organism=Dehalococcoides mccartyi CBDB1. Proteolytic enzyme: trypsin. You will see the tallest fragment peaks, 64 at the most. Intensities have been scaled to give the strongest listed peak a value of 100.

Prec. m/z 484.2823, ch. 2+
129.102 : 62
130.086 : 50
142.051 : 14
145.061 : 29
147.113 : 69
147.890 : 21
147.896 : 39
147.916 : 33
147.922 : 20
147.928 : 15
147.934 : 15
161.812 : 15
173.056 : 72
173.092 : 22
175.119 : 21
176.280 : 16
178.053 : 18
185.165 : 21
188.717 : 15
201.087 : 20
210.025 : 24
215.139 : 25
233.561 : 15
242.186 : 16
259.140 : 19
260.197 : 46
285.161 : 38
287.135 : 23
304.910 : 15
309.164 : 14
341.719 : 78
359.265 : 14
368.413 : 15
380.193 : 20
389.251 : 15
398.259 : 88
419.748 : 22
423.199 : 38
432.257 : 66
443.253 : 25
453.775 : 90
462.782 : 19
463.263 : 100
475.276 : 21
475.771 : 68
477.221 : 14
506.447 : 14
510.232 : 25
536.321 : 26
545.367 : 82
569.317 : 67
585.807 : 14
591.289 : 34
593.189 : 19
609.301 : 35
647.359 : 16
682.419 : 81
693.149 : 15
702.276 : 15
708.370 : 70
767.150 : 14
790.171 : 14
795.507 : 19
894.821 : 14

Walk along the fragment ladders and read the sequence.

The precursor ion (m/z 484.2823, charge 2+) has a neutral mass of 966.550 Da.

y ions in order from the C-terminus, measured from water plus a proton (19.018):
y1 147.113: +128.095 = K
y2 260.197: +113.084 = L/I
y3 359.265: +99.068 = V
y5 545.367: +186.102 = tentatively S + V, order unknown
y6 682.419: +137.052 = H
y7 795.507: +113.088 = L/I
Step from the last y ion to MH+: 172.05 = tentatively D + G, order unknown

b ladder from the N-terminus, baseline proton = 1.007:
b ion 173.056: +172.049 = tentatively D + G, order unknown
b ion 423.199: +250.143 = tentatively H + L/I, order unknown
b ion 510.232: +87.033 = S
b ion 609.301: +99.069 = V
b ion 708.370: +99.069 = V
(MH+ - H2O) less the final b ion: 241.18 = tentatively K + L/I, order unknown

Sequence with mass gaps: [172.049 Da]LHSVVLK. Read L as L or I.

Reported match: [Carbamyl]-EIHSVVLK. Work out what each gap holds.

The gap of 172.049 is [Carbamyl]-E, calculated 172.048.
The whole peptide comes to 966.550 Da, against 966.550 measured.

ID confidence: 90%
Labelled peaks:
129.102,y1-H2O
130.086,y1-NH3
145.061,a1
147.113,y1
173.056,b1
242.186,y2-H2O
260.197,y2
341.719,y6^2+
359.265,y3
389.251,y7-H2O^2+
398.259,y7^2+
423.199,b3
475.276,precursor-H2O^2+
475.771,precursor-NH3^2+
510.232,b4
545.367,y5
591.289,b5-H2O
609.301,b5
682.419,y6
708.370,b6
795.507,y7